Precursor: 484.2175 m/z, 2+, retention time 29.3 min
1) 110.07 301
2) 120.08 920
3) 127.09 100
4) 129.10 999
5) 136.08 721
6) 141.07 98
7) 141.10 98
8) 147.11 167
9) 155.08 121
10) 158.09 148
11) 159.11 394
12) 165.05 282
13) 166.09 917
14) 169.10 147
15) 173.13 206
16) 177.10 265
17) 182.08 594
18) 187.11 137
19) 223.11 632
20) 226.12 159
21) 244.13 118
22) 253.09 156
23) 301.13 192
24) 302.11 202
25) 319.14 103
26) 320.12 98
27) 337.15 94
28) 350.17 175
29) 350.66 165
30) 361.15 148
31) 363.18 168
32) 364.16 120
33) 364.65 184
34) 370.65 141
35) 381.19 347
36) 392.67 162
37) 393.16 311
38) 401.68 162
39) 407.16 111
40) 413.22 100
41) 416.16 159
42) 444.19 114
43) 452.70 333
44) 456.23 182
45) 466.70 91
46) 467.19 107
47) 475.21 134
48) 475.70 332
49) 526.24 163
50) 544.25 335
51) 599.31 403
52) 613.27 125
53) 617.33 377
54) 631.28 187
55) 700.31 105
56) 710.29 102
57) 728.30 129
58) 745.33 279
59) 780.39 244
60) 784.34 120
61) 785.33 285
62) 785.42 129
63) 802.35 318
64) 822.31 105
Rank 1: KDHYSNGF - confident, 99%
Modifications: none; Elemental formula: C43H58N12O14; Precursor error: +0.9 ppm; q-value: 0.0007; Protein: F-actin-capping protein subunit alpha-1 (CAPZA1, P52907); Protein positions: 133-140; Residues the ladder does not order: K1-D2
Peak identities: y1 (166.09) | y2 (223.11) | y3 (337.15) | b2 (244.13) | b3 (381.19) | b4 (544.25) | b5 (631.28) | b6 (745.33) | b7 (802.35) | b7(2+) (401.68) | y3-18 (319.14) | y3-17 (320.12) | y4-17 (407.16) | y7-17 (822.31) | b2-18 (226.12) | b3-18 (363.18) | b3-17 (364.16) | b4-18 (526.24) | b6-17 (728.30) | b6-17(2+) (364.65) | b7-18 (784.34) | b7-17 (785.33) | b7-18(2+) (392.67) | b7-17(2+) (393.16) | parent-18(2+) (475.21) | parent-17(2+) (475.70) | DH internal (253.09) | HY internal (301.13) | DHY internal (416.16) | imm. H (110.07) | imm. F (120.08) | imm. Y (136.08)

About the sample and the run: The sample material stems from Homo sapiens. Sample conditions: extract: HLA-I bound peptides (immunoprecipitation). Note that the peptides were measured with no protease digestion. Mass spectrometer: Orbitrap Fusion Lumos. Fragmentation method: HCD.